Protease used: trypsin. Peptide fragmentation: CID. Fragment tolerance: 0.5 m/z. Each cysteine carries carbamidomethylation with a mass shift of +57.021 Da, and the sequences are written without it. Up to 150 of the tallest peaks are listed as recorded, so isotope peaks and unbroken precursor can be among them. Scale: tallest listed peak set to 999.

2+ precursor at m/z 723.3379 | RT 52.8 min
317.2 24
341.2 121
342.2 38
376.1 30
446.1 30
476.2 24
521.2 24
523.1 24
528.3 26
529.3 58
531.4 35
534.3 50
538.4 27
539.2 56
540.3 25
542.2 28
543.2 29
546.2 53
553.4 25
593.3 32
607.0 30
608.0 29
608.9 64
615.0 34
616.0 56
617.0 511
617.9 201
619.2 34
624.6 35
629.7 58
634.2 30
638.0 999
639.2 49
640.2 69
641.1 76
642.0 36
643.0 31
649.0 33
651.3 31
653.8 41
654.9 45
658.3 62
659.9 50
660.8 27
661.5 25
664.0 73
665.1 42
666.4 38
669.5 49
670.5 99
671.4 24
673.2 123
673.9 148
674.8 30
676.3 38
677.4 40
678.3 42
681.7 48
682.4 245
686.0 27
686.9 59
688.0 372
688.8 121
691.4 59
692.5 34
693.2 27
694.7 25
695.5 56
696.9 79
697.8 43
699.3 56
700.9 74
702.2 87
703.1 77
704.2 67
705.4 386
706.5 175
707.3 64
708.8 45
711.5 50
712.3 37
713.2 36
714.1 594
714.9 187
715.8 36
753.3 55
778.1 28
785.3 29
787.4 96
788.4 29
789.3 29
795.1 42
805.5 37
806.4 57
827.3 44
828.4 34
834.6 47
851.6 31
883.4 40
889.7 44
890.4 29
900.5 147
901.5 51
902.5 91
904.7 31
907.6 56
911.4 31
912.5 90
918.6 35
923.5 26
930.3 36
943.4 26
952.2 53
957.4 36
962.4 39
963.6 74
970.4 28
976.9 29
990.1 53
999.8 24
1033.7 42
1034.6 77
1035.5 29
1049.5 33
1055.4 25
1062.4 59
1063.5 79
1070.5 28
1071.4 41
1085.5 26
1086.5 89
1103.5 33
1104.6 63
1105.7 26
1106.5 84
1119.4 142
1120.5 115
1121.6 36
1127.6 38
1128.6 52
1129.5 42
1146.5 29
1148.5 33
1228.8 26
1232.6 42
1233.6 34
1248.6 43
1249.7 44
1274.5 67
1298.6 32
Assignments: 539.2 y5+, 900.5 y8+, 638.0 y11++, 546.2 b5+, 806.4 b7+, 1070.5 b9+, 528.3 b5-H2O+, 529.3 b5-NH3+, 676.3 b6-NH3+, 890.4 b8-NH3+, 714.1 p-H2O++, 540.3 y5+ isotope, 901.5 y8+ isotope
Sequence: GNPNYFLTYGN(deam)GK
Confidence: favoured
Neutral mass: 1444.661 Da